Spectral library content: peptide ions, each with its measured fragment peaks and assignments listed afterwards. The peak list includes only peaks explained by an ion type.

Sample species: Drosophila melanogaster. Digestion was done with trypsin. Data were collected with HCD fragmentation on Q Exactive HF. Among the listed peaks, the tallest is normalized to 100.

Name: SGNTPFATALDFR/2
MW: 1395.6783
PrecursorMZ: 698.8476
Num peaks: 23
120.081 9 imm. F
145.061 8 b2
175.118 5 y1
216.098 7 internal NT
217.134 6 internal PF-CO
245.129 7 internal PF
259.104 15 b3
316.167 4 internal PFA
322.188 41 y2
342.141 7 b4-H2O
343.125 3 b4-NH3
360.153 18 b4
437.209 3 y3
519.279 7 y9(2+)
550.304 4 y4
621.339 9 y5
690.340 5 parent-NH3(2+)
722.383 20 y6
793.425 21 y7
940.490 20 y8
1020.509 4 y9-NH3
1037.543 100 y9
1138.595 4 y10
Confidence in the match: 0.99